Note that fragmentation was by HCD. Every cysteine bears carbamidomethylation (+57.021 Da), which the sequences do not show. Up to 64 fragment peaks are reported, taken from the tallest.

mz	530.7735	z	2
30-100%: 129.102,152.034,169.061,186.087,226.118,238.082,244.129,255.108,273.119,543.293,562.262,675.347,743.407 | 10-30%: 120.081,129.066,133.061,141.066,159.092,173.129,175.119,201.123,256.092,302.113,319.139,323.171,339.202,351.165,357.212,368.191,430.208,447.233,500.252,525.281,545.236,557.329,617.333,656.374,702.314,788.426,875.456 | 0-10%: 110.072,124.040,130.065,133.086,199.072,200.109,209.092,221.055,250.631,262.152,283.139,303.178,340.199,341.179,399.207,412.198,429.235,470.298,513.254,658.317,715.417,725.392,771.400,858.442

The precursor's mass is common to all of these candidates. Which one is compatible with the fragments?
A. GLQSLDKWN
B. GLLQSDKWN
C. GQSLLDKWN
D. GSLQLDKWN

C; GQSLLDKWN.

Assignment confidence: 0.99
Fragment assignments:
  133.061 y1
  319.139 y2
  447.233 y3
  562.262 y4
  675.347 y5
  788.426 y6
  875.456 y7
  186.087 b2
  273.119 b3
  302.113 y2-NH3
  430.208 y3-NH3
  545.236 y4-NH3
  658.317 y5-NH3
  771.400 y6-NH3
  858.442 y7-NH3
  429.235 y7-H2O++
  169.061 b2-NH3
  255.108 b3-H2O
  256.092 b3-NH3
  368.191 b4-H2O
  173.129 int(SL-CO)
  201.123 int(SL)
  244.129 int(DK)
  357.212 int(LDK)
  470.298 int(LLDK)
  543.293 int(LDKW)
  159.092 imm. W